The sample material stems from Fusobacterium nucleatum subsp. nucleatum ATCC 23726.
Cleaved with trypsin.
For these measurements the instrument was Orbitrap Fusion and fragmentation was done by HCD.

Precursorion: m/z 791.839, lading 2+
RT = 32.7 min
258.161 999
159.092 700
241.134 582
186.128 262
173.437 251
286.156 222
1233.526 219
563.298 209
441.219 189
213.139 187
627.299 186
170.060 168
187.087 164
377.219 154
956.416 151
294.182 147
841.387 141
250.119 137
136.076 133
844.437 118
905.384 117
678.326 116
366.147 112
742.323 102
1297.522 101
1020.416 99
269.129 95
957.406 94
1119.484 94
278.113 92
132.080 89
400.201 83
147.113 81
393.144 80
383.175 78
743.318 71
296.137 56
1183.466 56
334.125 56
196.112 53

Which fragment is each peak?
147.113 (y1 +K), 294.182 (y2 +F), 441.219 (y3 +M[+15.9949]), 627.299 (y4 +W), 742.323 (y5 +D), 905.384 (y6 +Y), 1020.416 (y7 +D), 1183.466 (y8 +Y), 1297.522 (y9 +N), 286.156 (b2 +WV), 400.201 (b3 +N), 377.219 (y3-CH4SO), 563.298 (y4-CH4SO), 678.326 (y5-CH4SO), 841.387 (y6-CH4SO), 956.416 (y7-CH4SO), 1119.484 (y8-CH4SO), 1233.526 (y9-CH4SO), 383.175 (b3-NH3), 258.161 (a2), 250.119 (int. NY-CO), 278.113 (int. NY), 334.125 (int. WM[+15.9949]), 393.144 (int. NYD), 136.076 (imm Y), 159.092 (imm W)

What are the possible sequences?
WVNYDYDWM[+15.9949]FK
How sure: almost certain, 99%

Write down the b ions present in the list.
b2 and b3.